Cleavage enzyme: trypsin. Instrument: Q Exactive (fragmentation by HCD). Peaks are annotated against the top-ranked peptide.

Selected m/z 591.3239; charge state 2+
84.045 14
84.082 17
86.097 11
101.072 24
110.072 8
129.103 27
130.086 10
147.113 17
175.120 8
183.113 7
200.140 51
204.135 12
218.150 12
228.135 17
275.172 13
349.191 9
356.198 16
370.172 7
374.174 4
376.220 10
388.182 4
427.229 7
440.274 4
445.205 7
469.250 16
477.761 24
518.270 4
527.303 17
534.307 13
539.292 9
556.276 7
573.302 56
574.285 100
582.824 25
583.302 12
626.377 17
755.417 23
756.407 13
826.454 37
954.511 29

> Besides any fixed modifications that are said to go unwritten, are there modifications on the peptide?
Yes; deamidation on Q5.

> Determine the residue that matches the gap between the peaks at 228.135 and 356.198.
The observed gap, 128.063, agrees with the residue mass of glutamine (Q), 128.059.

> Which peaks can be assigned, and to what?
Imm-Q-NH3 (84.045) | Imm-K-NH3 (84.082) | Imm-L/I (86.097) | Imm-Q (101.072) | Imm-H (110.072) | y1-H2O (129.103) | y1-NH3 (130.086) | y1 (147.113) | a2 (200.140) | b2 (228.135) | b3 (356.198) | b4 (427.229) | y3 (440.274) | y8-NH3++ (469.250) | y8++ (477.761) | b9++ (518.270) | y4 (527.303) | y9++ (534.307) | b5 (556.276) | y5 (626.377) | y6 (755.417) | y7 (826.454) | y8 (954.511)

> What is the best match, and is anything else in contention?
NLQAQ(+0.98)VSHRK [99%]